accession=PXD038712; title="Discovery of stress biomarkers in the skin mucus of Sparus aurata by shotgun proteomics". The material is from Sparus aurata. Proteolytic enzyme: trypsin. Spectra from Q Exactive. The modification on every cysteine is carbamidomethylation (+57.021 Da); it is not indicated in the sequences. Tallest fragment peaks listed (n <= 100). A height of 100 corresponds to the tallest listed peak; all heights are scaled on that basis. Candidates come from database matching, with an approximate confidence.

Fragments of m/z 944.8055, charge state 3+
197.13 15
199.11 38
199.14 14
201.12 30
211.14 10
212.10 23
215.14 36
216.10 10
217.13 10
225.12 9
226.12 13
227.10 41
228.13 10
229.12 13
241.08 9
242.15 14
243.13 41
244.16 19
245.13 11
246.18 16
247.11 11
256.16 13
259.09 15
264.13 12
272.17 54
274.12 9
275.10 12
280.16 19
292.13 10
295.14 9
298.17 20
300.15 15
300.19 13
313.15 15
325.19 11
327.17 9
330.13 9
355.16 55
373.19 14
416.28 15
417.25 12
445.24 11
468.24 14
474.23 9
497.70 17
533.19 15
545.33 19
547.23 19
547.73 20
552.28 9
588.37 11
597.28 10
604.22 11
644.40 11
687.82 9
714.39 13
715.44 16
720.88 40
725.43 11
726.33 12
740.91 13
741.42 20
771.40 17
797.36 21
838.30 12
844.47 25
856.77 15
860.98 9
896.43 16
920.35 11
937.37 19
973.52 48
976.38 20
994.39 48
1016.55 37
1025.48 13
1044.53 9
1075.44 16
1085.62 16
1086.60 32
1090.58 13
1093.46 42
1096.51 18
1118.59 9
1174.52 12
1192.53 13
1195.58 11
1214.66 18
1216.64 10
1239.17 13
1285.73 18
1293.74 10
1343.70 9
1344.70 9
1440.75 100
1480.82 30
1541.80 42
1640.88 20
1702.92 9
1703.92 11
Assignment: QYEEACGVGVVVTPEQIEEAVEAVVK, probability 0.99
Mods: only the fixed ones
Formula: C123H198N30O44S
Theoretical neutral mass: 2831.3899 Da
Precursor mass error: +1.7 ppm
Matched intensity: 47%
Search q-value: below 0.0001
Source protein: Glutamine--tRNA ligase (QARS1, A0A671WX03)
Residues: 105-130
Observed mass: 2831.395 Da
Annotation:
- 246.18: y2
- 256.16: internal VGV
- 264.13: a2
- 274.12: b2-18
- 275.10: b2-17
- 280.16: internal VTP-18
- 292.13: b2
- 298.17: internal VTP
- 300.15: internal EAV
- 300.19: internal VVT
- 330.13: internal EEA
- 355.16: internal PEQ
- 416.28: y4
- 468.24: internal PEQI
- 533.19: b4-17
- 545.33: y5
- 597.28: internal PEQIE
- 604.22: b5-17
- 644.40: y6
- 720.88: y13(2+)
- 726.33: internal PEQIEE
- 771.40: y14(2+)
- 838.30: b7
- 844.47: y8
- 920.35: b8-17
- 937.37: b8
- 973.52: y9
- 976.38: b9-18
- 994.39: b9
- 1075.44: b10-18
- 1086.60: y10
- 1093.46: b10
- 1174.52: b11-18
- 1192.53: b11
- 1214.66: y11
- 1343.70: y12
- 1344.70: y12 M+1
- 1440.75: y13
- 1541.80: y14
- 1640.88: y15